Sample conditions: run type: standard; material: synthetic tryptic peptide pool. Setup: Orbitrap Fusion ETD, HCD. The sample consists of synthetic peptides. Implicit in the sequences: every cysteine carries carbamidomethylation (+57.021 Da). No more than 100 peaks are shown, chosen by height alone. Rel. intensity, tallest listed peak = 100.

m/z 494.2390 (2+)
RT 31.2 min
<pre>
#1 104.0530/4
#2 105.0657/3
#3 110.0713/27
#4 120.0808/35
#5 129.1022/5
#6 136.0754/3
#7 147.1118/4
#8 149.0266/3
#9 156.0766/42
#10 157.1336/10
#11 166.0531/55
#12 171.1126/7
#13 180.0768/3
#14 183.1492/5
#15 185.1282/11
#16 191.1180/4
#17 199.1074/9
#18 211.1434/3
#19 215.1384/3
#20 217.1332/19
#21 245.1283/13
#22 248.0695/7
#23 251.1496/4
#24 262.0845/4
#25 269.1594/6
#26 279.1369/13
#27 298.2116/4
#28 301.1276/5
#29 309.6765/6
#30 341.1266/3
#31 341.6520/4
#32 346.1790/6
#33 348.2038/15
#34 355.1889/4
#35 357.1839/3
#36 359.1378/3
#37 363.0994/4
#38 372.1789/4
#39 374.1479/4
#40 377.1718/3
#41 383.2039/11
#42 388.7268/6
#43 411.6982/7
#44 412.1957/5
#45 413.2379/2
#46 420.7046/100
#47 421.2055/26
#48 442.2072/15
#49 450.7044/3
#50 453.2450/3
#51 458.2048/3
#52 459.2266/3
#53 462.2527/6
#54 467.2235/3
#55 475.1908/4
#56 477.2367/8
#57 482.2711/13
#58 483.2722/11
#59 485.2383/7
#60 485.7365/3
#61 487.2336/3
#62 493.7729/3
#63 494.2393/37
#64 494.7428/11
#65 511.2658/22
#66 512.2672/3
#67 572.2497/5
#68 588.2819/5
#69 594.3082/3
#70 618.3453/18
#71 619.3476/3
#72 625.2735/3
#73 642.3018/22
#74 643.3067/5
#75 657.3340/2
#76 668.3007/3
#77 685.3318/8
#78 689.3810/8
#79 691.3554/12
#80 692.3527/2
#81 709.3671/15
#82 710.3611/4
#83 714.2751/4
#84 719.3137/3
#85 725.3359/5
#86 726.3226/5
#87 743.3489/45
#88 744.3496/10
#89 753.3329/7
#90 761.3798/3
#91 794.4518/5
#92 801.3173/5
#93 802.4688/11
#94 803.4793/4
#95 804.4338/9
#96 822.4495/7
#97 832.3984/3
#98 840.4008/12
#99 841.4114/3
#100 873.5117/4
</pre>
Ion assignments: 156.0766 [y1 +H]; 269.1594 [y2 +L]; 383.2039 [y3 +N]; 482.2711 [y4 +V]; 642.3018 [y5 +C]; 743.3489 [y6 +T]; 372.1789 [y6++]; 840.4008 [y7 +P]; 420.7046 [y7++]; 245.1283 [b2 +FP]; 346.1790 [b3 +T]; 719.3137 [b6 +CVN]; 832.3984 [b7 +L]; 251.1496 [y2-H2O]; 625.2735 [y5-NH3]; 725.3359 [y6-H2O]; 726.3226 [y6-NH3]; 411.6982 [y7-H2O++]; 217.1332 [a2]; 485.2383 [parent-H2O++]; 494.2393 [parent++]; 171.1126 [internal PT-CO]; 199.1074 [internal PT]; 262.0845 [internal TC]; 341.1266 [internal PTC-H2O]; 359.1378 [internal PTC]; 374.1479 [internal CVN]; 458.2048 [internal PTCV]; 475.1908 [internal TCVN]; 487.2336 [internal CVNL]; 572.2497 [internal PTCVN]; 685.3318 [internal PTCVNL]; 110.0713 [immonium H]; 120.0808 [immonium F]; 412.1957 [y7-H2O++ M+1]; 421.2055 [y7++ M+1]; 485.7365 [parent-H2O++ M+1]; 494.7428 [parent++ M+1]; 643.3067 [y5 M+1]; 744.3496 [y6 M+1]; 841.4114 [y7 M+1]
ID: FPTCVNLH
Chance of being right: 99%
Other contenders: none
Mods: only the fixed ones
Molecular formula: C44H66N12O12S
Precursor mass error: -1.0 ppm
Intensity explained: 57%
Neutral mass: 986.463 Da
Specificity: one end was not made by the enzyme
Order not fixed by the main ion series: none